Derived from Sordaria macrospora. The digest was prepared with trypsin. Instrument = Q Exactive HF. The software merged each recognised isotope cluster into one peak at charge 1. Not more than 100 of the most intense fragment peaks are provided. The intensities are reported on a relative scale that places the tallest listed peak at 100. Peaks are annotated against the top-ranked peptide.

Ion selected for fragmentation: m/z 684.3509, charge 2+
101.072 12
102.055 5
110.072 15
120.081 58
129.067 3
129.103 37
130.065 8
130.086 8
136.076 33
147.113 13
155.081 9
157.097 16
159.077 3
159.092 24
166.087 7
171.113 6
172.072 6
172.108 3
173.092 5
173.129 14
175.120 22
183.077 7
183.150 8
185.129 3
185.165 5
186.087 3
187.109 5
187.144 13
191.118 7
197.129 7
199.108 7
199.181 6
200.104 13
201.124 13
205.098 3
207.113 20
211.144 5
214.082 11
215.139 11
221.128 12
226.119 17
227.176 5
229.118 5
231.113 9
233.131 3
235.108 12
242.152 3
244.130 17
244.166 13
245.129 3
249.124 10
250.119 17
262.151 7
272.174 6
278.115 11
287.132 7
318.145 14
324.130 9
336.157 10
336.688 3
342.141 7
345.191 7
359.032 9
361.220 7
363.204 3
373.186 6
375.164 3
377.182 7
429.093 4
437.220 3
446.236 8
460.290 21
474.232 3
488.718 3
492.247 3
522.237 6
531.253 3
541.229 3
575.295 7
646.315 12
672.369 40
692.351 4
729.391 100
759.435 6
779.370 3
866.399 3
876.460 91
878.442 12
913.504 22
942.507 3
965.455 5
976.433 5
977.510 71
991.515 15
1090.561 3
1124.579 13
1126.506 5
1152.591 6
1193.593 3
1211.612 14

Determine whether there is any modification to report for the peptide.
No, there is none to report.

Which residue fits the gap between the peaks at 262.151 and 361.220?
Between the peaks lies a gap of 99.069, matching valine (V), for which the residue mass is 99.068.

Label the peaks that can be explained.
- imm. F, 120.081
- a(2), 129.103
- GP internal, 155.081
- b(2), 157.097
- y(1), 175.120
- VS internal, 187.109
- FG internal, 205.098
- SF-CO internal, 207.113
- FT-CO internal, 221.128
- b(3)-H2O, 226.119
- FT-H2O internal, 231.113
- SF internal, 235.108
- b(3), 244.130
- FT internal, 249.124
- y(2), 262.151
- SFT-H2O internal, 318.145
- SFT internal, 336.157
- y(6)++, 336.688
- y(3), 361.220
- b(4)-H2O, 373.186
- y(4), 460.290
- b(5)-H2O, 474.232
- b(5), 492.247
- y(6), 672.369
- y(7), 729.391
- y(8), 876.460
- y(9), 977.510
- y(10), 1124.579
- b(12), 1193.593
- y(11), 1211.612

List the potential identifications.
- GVSFTFGPDVVSR (confidence 0.99)